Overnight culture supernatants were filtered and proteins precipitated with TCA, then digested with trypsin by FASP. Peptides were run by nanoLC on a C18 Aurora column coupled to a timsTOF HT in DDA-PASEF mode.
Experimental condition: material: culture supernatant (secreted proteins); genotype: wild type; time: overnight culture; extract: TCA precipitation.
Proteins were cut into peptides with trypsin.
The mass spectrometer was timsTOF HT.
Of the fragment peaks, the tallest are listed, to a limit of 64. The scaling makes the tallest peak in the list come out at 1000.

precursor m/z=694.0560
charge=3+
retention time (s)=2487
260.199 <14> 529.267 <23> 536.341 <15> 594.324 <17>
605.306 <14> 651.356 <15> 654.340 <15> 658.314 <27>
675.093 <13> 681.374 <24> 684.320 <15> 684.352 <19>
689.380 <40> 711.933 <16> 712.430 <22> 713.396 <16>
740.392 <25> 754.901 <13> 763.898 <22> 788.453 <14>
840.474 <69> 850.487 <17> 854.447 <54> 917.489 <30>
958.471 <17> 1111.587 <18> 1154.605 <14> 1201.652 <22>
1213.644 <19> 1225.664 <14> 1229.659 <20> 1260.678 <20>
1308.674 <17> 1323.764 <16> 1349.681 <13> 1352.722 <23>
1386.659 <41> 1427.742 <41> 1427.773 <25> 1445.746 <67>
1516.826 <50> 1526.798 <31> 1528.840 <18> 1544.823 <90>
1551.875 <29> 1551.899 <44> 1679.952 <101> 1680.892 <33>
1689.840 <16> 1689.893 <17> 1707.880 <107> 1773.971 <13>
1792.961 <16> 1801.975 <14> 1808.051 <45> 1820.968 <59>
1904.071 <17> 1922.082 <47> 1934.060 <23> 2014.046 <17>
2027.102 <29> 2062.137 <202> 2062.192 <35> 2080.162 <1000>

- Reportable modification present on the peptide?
  No reportable modification.

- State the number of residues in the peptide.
  Number of residues: 19.

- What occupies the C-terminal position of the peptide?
  It is lysine (K).

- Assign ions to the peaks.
  260.199: y2, 529.267: b5, 536.341: y4, 651.356: b12(2+), 658.314: b6, 711.933: y13(2+), 712.430: y13(2+) isotope, 763.898: b15-H2O(2+), 840.474: y15(2+), 850.487: y8, 854.447: b16(2+), 1213.644: b11-NH3, 1323.764: y12, 1427.742: b14-H2O, 1445.746: b14, 1516.826: a15, 1526.798: b15-H2O, 1544.823: b15, 1551.899: y14, 1679.952: y15, 1689.893: b16-H2O, 1707.880: b16, 1808.051: y16, 1820.968: b17, 1904.071: y17-H2O, 1922.082: y17, 1934.060: b18, 2080.162: prec

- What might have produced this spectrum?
  GTNKQEVRFGIASGVYLLK - near certain

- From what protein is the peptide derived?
  T9SS C-terminal target domain-containing protein (D1631_04930, A0A3M7TCW8), residues 774 to 792 (not unique: other genes encoding it, 1).

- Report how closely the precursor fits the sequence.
  The theoretical m/z is 694.0565, which gives an error of -0.7 ppm.